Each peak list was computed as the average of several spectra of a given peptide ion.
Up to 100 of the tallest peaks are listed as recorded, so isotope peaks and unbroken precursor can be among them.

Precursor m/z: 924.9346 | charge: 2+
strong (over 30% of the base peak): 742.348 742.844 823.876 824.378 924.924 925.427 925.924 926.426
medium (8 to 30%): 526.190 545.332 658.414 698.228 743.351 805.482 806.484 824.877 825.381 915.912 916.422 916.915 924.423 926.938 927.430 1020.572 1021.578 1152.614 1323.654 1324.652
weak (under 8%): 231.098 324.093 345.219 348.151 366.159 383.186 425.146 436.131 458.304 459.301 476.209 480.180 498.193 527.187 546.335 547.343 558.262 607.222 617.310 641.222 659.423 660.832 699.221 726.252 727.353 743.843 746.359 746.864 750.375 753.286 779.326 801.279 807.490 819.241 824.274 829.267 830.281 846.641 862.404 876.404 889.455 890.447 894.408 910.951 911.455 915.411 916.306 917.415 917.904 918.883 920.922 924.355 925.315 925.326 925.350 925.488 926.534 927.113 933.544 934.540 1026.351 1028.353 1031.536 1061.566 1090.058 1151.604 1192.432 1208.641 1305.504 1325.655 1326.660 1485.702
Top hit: TTYC(cam)N(deam)GMSQFLSLLGR (confident, 99%)
Modifications: carbamidomethylation on C4 and deamidation on N5; Monoisotopic mass: 1847.8546 Da; Matched intensity: 61%; Backbone bonds with an ion: 12 of 15; Residues whose order the peaks leave open: L14-R16
Explained peaks: 324.093 [internal YC(cam)], 345.219 [y3], 348.151 [b3-H2O], 366.159 [b3], 425.146 [internal TYC(cam)], 458.304 [y4], 498.193 [a4], 526.190 [b4], 527.187 [b4 iso1], 545.332 [y5], 546.335 [y5 iso1], 641.222 [b5], 658.414 [y6], 659.423 [y6 iso1], 698.228 [b6], 699.221 [b6 iso1], 742.348 [y13²⁺], 742.844 [y13²⁺ iso1], 743.351 [y13²⁺ iso2], 743.843 [y13²⁺ iso3], 801.279 [a7], 805.482 [y7], 806.484 [y7 iso1], 807.490 [y7 iso2], 823.876 [y14²⁺], 824.378 [y14²⁺ iso1], 824.877 [y14²⁺ iso2], 825.381 [y14²⁺ iso3], 829.267 [b7], 830.281 [b7 iso1], 915.912 [precursor-H2O²⁺], 916.306 [b8], 916.422 [precursor-NH3²⁺], 916.915 [precursor-NH3²⁺ iso1], 917.415 [precursor-NH3²⁺ iso2], 917.904 [precursor-NH3²⁺ iso3], 924.924 [precursor²⁺], 933.544 [y8], 1020.572 [y9], 1021.578 [y9 iso1], 1026.351 [b9-H2O], 1151.604 [y10], 1152.614 [y10 iso1], 1208.641 [y11], 1323.654 [y12], 1324.652 [y12 iso1], 1325.655 [y12 iso2], 1326.660 [y12 iso3]

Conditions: The sample comes from Zea mays. Peptides were fragmented with CID.